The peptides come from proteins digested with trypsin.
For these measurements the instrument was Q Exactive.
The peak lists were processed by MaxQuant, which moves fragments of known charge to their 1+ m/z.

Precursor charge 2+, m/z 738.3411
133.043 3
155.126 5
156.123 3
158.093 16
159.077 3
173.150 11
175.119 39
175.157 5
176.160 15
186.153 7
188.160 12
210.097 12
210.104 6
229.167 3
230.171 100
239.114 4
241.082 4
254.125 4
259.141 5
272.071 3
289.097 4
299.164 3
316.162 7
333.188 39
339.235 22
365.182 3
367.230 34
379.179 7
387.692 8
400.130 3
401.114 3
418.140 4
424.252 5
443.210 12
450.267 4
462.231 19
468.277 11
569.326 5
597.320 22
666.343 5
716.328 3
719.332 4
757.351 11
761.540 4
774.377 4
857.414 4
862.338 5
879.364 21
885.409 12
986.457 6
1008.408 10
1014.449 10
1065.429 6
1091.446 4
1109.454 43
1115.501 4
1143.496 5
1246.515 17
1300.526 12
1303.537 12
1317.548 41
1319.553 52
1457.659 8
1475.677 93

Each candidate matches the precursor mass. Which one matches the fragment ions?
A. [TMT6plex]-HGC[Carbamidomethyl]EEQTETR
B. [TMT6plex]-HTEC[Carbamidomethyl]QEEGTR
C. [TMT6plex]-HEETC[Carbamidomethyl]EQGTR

Final answer: B, [TMT6plex]-HTEC[Carbamidomethyl]QEEGTR. A count of matched b and y ions gives 4 for A, 15 for B and 5 for C.

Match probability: 99%
Ion assignments: 175.119 -> y1, 333.188 -> y3, 462.231 -> y4, 719.332 -> y6, 879.364 -> y7, 1008.408 -> y8, 1109.454 -> y9, 367.230 -> b1, 468.277 -> b2, 597.320 -> b3, 757.351 -> b4, 885.409 -> b5, 443.210 -> b5^2, 1014.449 -> b6, 1143.496 -> b7, 158.093 -> y1-NH3, 259.141 -> y2-NH3, 316.162 -> y3-NH3, 862.338 -> y7-NH3, 1091.446 -> y9-H2O, 450.267 -> b2-H2O, 339.235 -> a1, 569.326 -> a3, 857.414 -> a5, 986.457 -> a6, 1115.501 -> a7, 1475.677 -> p, 159.077 -> internal GT, 289.097 -> internal C[Carbamidomethyl]Q, 400.130 -> internal EC[Carbamidomethyl]Q-H2O, 418.140 -> internal EC[Carbamidomethyl]Q, 133.043 -> imm(C(cam)), 230.171 -> intact tag